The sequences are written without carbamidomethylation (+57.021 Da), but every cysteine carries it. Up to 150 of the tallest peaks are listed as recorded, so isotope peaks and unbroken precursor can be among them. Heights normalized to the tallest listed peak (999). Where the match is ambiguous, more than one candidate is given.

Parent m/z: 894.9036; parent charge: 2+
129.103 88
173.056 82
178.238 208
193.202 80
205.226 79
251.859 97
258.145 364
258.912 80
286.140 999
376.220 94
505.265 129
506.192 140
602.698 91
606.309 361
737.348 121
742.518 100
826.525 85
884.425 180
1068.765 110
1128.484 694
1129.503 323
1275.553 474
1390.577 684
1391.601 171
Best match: DGLIDFN[Deamidated]EFMTETQK (probable, 95%)
Modified residues: deamidation on N7
Precursor mass error: +0.1 ppm
Intensity explained: 73%
Bonds covered: 10 of 14
Neutral mass: 1787.793 Da
Stretches of unproven order: D1-G2, N7-E8, T13-K15
Peak assignments:
  286.140 b3
  1128.484 y9
  1390.577 y11
  1275.553 y10
  258.145 a3
  606.309 y5
  884.425 y7
  505.265 y4
  737.348 y6
  376.220 y3
  129.103 y1-H2O
  173.056 b2

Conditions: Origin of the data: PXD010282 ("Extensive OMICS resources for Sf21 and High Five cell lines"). The study covers Spodoptera frugiperda and Trichoplusia ni. The sample: strain: High Five; material: cells; extract: tryptic peptides, high pH reversed-phase prefractionated; method: MaxQuant Andromeda peak list, HCD FTMS. The proteins had been digested by trypsin. Peaks come from MaxQuant's processed lists, in which most multiply charged fragments are given as 1+.